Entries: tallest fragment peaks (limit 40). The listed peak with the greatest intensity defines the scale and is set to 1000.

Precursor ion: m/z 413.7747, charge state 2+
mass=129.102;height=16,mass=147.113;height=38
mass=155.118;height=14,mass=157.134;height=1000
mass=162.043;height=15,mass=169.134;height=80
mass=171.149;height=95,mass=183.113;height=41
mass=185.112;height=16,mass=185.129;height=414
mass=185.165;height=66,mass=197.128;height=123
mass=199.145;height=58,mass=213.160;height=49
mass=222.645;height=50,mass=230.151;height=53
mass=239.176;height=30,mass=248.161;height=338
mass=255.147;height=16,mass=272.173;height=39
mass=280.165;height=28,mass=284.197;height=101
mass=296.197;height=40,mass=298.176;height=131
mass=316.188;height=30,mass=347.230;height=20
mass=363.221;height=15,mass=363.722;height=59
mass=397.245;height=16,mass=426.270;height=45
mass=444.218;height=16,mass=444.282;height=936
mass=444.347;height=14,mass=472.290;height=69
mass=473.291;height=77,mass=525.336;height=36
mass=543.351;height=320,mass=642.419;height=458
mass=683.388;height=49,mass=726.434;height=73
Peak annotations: y(1) = 147.113, y(2) = 248.161, y(3) = 347.230, y(4) = 444.282, y(4)++ = 222.645, y(5) = 543.351, y(6) = 642.419, b(2) = 185.129, b(3) = 284.197, y(1)-H2O = 129.102, y(2)-H2O = 230.151, y(4)-H2O = 426.270, y(5)-H2O = 525.336, a(2) = 157.134, internal-VP-CO = 169.134, internal-VV-CO = 171.149, internal-LV-CO = 185.165, internal-VP = 197.128, internal-VV = 199.145, internal-LV = 213.160, internal-PVT-H2O = 280.165, internal-VVP = 296.197, internal-PVT = 298.176, internal-VPVT = 397.245
Likeliest peptide: ALVVPVTK (99%)
Mods: none; Monoisotopic mass: 825.5324 Da; Cleavages seen: 6 of 7; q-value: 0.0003; Protein match: Putative nepenthesin (RchiOBHm_Chr6g0291301, A0A2P6PW24)

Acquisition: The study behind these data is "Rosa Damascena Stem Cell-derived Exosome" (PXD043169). This one is from Rosa x damascena. The sample: material: stem cell-derived exosome; extract: SDS-PAGE in-gel tryptic digest. Enzyme: trypsin. Instrument used: Q Exactive.